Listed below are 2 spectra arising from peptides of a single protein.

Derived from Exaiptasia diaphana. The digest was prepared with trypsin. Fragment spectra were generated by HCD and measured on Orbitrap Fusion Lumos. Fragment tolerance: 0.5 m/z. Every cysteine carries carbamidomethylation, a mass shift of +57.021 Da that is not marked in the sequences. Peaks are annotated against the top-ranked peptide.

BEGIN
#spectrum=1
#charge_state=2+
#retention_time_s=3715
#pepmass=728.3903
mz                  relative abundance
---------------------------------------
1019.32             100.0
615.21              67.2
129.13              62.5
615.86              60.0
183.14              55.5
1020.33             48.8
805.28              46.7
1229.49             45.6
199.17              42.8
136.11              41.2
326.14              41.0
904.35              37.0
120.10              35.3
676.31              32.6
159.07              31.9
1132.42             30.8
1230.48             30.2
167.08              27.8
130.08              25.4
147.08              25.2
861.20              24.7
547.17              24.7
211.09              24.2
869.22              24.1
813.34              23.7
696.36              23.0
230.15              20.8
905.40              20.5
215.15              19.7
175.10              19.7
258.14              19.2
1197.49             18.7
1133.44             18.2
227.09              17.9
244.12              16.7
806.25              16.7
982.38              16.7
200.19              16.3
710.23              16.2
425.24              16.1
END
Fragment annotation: 175.10 y1; 199.17 a2; 227.09 b2; 547.17 y5; 615.21 y11(2+); 676.31 y6; 805.28 y7; 806.25 y7 13C; 904.35 y8; 905.40 y8 13C; 1019.32 y9; 1020.33 y9 13C; 1132.42 y10; 1133.44 y10 13C; 1229.49 y11; 1230.48 y11 13C
Proposed peptide: LIPLDVEEGESVR, 99%

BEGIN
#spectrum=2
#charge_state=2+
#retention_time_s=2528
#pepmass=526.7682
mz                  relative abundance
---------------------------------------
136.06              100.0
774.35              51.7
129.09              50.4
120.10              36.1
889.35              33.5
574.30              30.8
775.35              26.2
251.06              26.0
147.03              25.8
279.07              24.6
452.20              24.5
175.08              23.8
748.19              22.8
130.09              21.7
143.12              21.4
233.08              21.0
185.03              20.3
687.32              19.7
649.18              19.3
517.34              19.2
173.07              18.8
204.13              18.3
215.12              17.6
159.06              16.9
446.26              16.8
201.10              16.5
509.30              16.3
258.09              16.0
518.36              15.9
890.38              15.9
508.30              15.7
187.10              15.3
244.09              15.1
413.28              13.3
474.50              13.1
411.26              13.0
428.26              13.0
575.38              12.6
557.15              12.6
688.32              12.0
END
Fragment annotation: 129.09 y1-H2O; 147.03 y1; 187.10 y2-NH3; 204.13 y2; 251.06 a2; 279.07 b2; 446.26 y4; 574.30 y5; 575.38 y5 13C; 687.32 y6; 774.35 y7; 775.35 y7 13C; 889.35 y8; 890.38 y8 13C
Proposed peptide: YDSLQELGK, 99%

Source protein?
non-specific serine/threonine protein kinase (A0A913YCT5).